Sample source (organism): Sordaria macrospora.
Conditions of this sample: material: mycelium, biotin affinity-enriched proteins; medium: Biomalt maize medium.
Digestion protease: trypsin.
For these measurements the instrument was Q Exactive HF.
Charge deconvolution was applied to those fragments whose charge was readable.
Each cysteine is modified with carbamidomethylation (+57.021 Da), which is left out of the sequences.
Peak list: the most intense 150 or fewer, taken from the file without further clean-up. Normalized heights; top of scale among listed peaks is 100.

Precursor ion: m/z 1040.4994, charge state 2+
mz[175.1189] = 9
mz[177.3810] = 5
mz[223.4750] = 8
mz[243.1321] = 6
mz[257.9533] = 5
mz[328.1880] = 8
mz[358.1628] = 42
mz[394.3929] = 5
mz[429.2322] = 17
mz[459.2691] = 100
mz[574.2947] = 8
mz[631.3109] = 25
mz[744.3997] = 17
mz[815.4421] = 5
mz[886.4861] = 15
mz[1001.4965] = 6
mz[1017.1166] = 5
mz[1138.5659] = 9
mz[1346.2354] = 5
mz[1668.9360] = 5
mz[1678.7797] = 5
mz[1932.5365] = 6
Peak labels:
y1 +R 175.1189
y5 459.2691
y6 +N[+0.9840] 574.2947
y7 +G 631.3109
y8 +L 744.3997
y9 +A 815.4421
y10 +A 886.4861
y11 +D 1001.4965
y12 +H 1138.5659
b2 +IE 243.1321
b3 +D 358.1628
b16 1678.7797
DVI internal 328.1880
Candidates:
  IEDVIDQEHDAALGN[+0.9840]GGLGR - 99%
Elemental formula: C86H138N26O34 | Backbone bonds with an ion: 12 of 19 | Protein match: Alpha-1,4 glucan phosphorylase (SMACR_09126, A0A8S8ZGG3) | Species: Sordaria macrospora | Measured neutral mass: 2078.984 Da | Residues the ladder does not order: I1-E2, V4-E8, G17-G19